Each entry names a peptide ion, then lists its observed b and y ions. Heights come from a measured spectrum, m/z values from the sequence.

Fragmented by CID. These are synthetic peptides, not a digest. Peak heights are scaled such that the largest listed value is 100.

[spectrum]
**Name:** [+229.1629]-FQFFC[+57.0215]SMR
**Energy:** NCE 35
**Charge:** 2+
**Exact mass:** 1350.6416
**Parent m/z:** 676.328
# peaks
mass 306.1594; i 7; assignment y2
mass 377.2386; i 72; assignment b1
mass 393.1915; i 10; assignment y3
mass 424.1831; i 1; assignment y6²⁺
mass 488.2124; i 7; assignment y7²⁺
mass 505.2972; i 70; assignment b2
mass 553.2221; i 14; assignment y4
mass 652.3656; i 98; assignment b3
mass 700.2905; i 31; assignment y5
mass 799.4340; i 64; assignment b4
mass 847.3589; i 57; assignment y6
mass 959.4647; i 53; assignment b5
mass 975.4175; i 100; assignment y7
mass 1046.4967; i 51; assignment b6
mass 1177.5372; i 36; assignment b7

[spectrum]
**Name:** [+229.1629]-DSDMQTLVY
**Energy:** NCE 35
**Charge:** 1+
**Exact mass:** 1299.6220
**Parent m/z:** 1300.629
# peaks
mass 432.2292; i 3; assignment b2
mass 547.2561; i 55; assignment b3
mass 678.2966; i 16; assignment b4
mass 806.3552; i 42; assignment b5
mass 907.4029; i 42; assignment b6
mass 1020.4869; i 82; assignment b7
mass 1119.5553; i 100; assignment b8

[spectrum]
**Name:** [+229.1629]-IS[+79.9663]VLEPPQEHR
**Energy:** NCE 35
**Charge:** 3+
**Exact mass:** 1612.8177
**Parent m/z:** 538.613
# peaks
mass 175.1190; i 3; assignment y1
mass 312.1779; i 3; assignment y2
mass 333.6695; i 6; assignment y5²⁺
mass 343.2543; i 5; assignment b1
mass 382.1959; i 100; assignment y6²⁺
mass 441.2205; i 2; assignment y3
mass 446.7172; i 1; assignment y7²⁺
mass 503.2592; i 2; assignment y8²⁺
mass 510.2526; i 10; assignment b2
mass 569.2791; i 2; assignment y4
mass 609.3210; i 5; assignment b3
mass 636.2927; i 1; assignment y10²⁺
mass 666.3318; i 8; assignment y5
mass 720.3603; i 2; assignment b10²⁺
mass 722.4051; i 7; assignment b4
mass 763.3846; i 14; assignment y6
mass 851.4477; i 24; assignment b5

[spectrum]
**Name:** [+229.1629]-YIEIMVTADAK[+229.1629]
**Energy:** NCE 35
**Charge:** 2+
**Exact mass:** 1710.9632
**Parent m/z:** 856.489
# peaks
mass 367.7159; i 5; assignment y5²⁺
mass 376.2757; i 93; assignment y1
mass 393.2336; i 19; assignment b1
mass 417.2502; i 3; assignment y6²⁺
mass 447.3128; i 100; assignment y2
mass 506.3176; i 26; assignment b2
mass 539.3124; i 26; assignment y8²⁺
mass 562.3398; i 16; assignment y3
mass 603.8337; i 9; assignment y9²⁺
mass 633.3769; i 33; assignment y4
mass 635.3602; i 60; assignment b3
mass 660.3757; i 7; assignment y10²⁺
mass 734.4246; i 66; assignment y5
mass 748.4443; i 42; assignment b4
mass 833.4930; i 57; assignment y6
mass 879.4847; i 30; assignment b5
mass 964.5335; i 38; assignment y7
mass 978.5532; i 48; assignment b6
mass 1077.6176; i 26; assignment y8
mass 1079.6008; i 43; assignment b7
mass 1206.6602; i 36; assignment y9
mass 1265.6649; i 78; assignment b9
mass 1319.7443; i 20; assignment y10
mass 1336.7020; i 21; assignment b10

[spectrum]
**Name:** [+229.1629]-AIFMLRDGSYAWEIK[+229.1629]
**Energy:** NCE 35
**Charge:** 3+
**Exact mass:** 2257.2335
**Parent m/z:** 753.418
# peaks
mass 301.2073; i 17; assignment b1
mass 376.2757; i 41; assignment y1
mass 414.2914; i 14; assignment b2
mass 481.2964; i 12; assignment b6²⁺
mass 489.3598; i 59; assignment y2
mass 538.8098; i 45; assignment b7²⁺
mass 561.3598; i 12; assignment b3
mass 567.3206; i 2; assignment b8²⁺
mass 610.8366; i 7; assignment b9²⁺
mass 618.4024; i 38; assignment y3
mass 649.3349; i 2; assignment y9²⁺
mass 692.4003; i 38; assignment b4
mass 727.3855; i 7; assignment y10²⁺
mass 727.8868; i 43; assignment b11²⁺
mass 783.9275; i 5; assignment y11²⁺
mass 804.4817; i 41; assignment y4
mass 805.4844; i 29; assignment b5
mass 820.9265; i 19; assignment b12²⁺
mass 849.4478; i 14; assignment y12²⁺
mass 875.5188; i 22; assignment y5
mass 885.4478; i 100; assignment b13²⁺
mass 922.9820; i 47; assignment y13²⁺
mass 941.9898; i 29; assignment b14²⁺
mass 961.5854; i 2; assignment b6
mass 979.5240; i 45; assignment y14²⁺
mass 1038.5822; i 7; assignment y6
mass 1076.6124; i 5; assignment b7
mass 1125.6141; i 2; assignment y7
mass 1182.6356; i 17; assignment y8
mass 1220.6659; i 2; assignment b9
mass 1297.6626; i 9; assignment y9
mass 1383.7292; i 3; assignment b10
mass 1454.7664; i 5; assignment b11
mass 1769.8882; i 3; assignment b13

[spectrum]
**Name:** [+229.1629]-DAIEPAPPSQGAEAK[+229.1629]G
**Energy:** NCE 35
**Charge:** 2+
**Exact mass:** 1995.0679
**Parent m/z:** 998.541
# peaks
mass 345.1971; i 12; assignment b1
mass 416.2343; i 15; assignment b2
mass 433.2972; i 8; assignment y2
mass 504.3343; i 27; assignment y3
mass 529.3184; i 21; assignment b3
mass 585.8195; i 32; assignment y10²⁺
mass 621.3380; i 2; assignment y11²⁺
mass 633.3769; i 9; assignment y4
mass 658.3609; i 54; assignment b4
mass 669.8644; i 5; assignment y12²⁺
mass 704.4140; i 12; assignment y5
mass 734.3857; i 2; assignment y13²⁺
mass 755.4137; i 17; assignment b5
mass 761.4355; i 23; assignment y6
mass 790.9277; i 5; assignment y14²⁺
mass 826.4508; i 84; assignment b6
mass 889.4941; i 9; assignment y7
mass 923.5035; i 100; assignment b7
mass 961.0252; i 94; assignment b15²⁺
mass 976.5261; i 32; assignment y8
mass 1020.5563; i 2; assignment b8
mass 1073.5789; i 8; assignment y9
mass 1107.5884; i 3; assignment b9
mass 1170.6316; i 65; assignment y10
mass 1235.6470; i 9; assignment b10
mass 1241.6687; i 6; assignment y11
mass 1292.6685; i 15; assignment b11
mass 1338.7214; i 52; assignment y12
mass 1363.7056; i 6; assignment b12
mass 1467.7640; i 11; assignment y13
mass 1492.7480; i 10; assignment b13
mass 1563.7853; i 4; assignment b14
mass 1580.8481; i 4; assignment y14
mass 1651.8853; i 4; assignment y15

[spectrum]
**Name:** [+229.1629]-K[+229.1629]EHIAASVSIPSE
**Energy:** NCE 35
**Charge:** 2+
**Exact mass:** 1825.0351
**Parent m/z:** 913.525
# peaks
mass 332.1452; i 5; assignment y3
mass 554.8476; i 12; assignment b6²⁺
mass 587.4281; i 5; assignment b1
mass 598.3636; i 14; assignment b7²⁺
mass 647.8978; i 26; assignment b8²⁺
mass 691.4138; i 40; assignment b9²⁺
mass 716.4707; i 3; assignment b2
mass 747.9559; i 36; assignment b10²⁺
mass 789.3989; i 48; assignment y8
mass 796.4822; i 5; assignment b11²⁺
mass 839.9982; i 100; assignment b12²⁺
mass 853.5296; i 3; assignment b3
mass 966.6136; i 5; assignment b4
mass 1037.6508; i 2; assignment b5
mass 1108.6879; i 3; assignment b6
mass 1294.7883; i 3; assignment b8
mass 1494.9044; i 9; assignment b10

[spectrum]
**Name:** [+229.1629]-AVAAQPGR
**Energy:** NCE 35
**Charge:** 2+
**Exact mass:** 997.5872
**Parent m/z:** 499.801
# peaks
mass 175.1190; i 21; assignment y1
mass 229.1295; i 2; assignment y4²⁺
mass 232.1404; i 1; assignment y2
mass 300.1666; i 2; assignment y6²⁺
mass 301.2073; i 30; assignment b1
mass 329.1932; i 22; assignment y3
mass 400.2757; i 30; assignment b2
mass 457.2518; i 12; assignment y4
mass 471.3128; i 29; assignment b3
mass 528.2889; i 11; assignment y5
mass 542.3500; i 30; assignment b4
mass 599.3260; i 36; assignment y6
mass 670.4086; i 100; assignment b5
mass 698.3944; i 38; assignment y7
mass 767.4613; i 1; assignment b6
mass 824.4828; i 20; assignment b7

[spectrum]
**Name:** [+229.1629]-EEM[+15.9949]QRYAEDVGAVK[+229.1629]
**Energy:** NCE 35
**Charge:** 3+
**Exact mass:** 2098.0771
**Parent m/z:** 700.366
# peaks
mass 359.2128; i 12; assignment b1
mass 376.2757; i 41; assignment y1
mass 460.2289; i 16; assignment b5²⁺
mass 473.7740; i 2; assignment y7²⁺
mass 475.3441; i 25; assignment y2
mass 488.2554; i 20; assignment b2
mass 541.7606; i 2; assignment b6²⁺
mass 546.3813; i 20; assignment y3
mass 577.2791; i 6; assignment b7²⁺
mass 603.4027; i 66; assignment y4
mass 635.2908; i 5; assignment b3
mass 641.8004; i 19; assignment b8²⁺
mass 699.3138; i 3; assignment b9²⁺
mass 702.4711; i 100; assignment y5
mass 732.9041; i 6; assignment y11²⁺
mass 748.8481; i 28; assignment b10²⁺
mass 763.3494; i 5; assignment b4
mass 777.3588; i 12; assignment b11²⁺
mass 806.4218; i 16; assignment y12²⁺
mass 812.8774; i 25; assignment b12²⁺
mass 817.4981; i 31; assignment y6
mass 862.4116; i 19; assignment b13²⁺
mass 870.9431; i 14; assignment y13²⁺
mass 946.5406; i 6; assignment y7
mass 1017.5778; i 5; assignment y8
mass 1180.6411; i 8; assignment y9

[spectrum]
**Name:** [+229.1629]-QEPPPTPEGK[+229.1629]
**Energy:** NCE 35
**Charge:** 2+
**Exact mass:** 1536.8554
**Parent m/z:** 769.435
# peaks
mass 358.2288; i 24; assignment b1
mass 376.2757; i 3; assignment y1
mass 433.2972; i 14; assignment y2
mass 477.7765; i 9; assignment y7²⁺
mass 487.2714; i 93; assignment b2
mass 526.3029; i 16; assignment y8²⁺
mass 562.3398; i 2; assignment y3
mass 584.3242; i 9; assignment b3
mass 590.8242; i 1; assignment y9²⁺
mass 659.3926; i 24; assignment y4
mass 681.3769; i 2; assignment b4
mass 857.4930; i 17; assignment y6
mass 879.4774; i 7; assignment b6
mass 954.5458; i 16; assignment y7
mass 1051.5985; i 100; assignment y8
mass 1105.5728; i 6; assignment b8
mass 1162.5941; i 6; assignment b9
mass 1180.6411; i 5; assignment y9

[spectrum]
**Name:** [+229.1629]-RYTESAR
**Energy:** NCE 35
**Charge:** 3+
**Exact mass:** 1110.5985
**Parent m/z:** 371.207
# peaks
mass 167.0977; i 2; assignment y3²⁺
mass 175.1190; i 58; assignment y1
mass 193.6393; i 24; assignment b1²⁺
mass 231.6190; i 21; assignment y4²⁺
mass 246.1561; i 16; assignment y2
mass 275.1710; i 9; assignment b2²⁺
mass 282.1428; i 12; assignment y5²⁺
mass 325.6948; i 17; assignment b3²⁺
mass 333.1881; i 90; assignment y3
mass 386.2713; i 15; assignment b1
mass 390.2161; i 58; assignment b4²⁺
mass 433.7321; i 59; assignment b5²⁺
mass 462.2307; i 52; assignment y4
mass 469.2507; i 100; assignment b6²⁺
mass 563.2784; i 19; assignment y5
mass 726.3417; i 8; assignment y6
mass 779.4249; i 1; assignment b4
mass 866.4570; i 1; assignment b5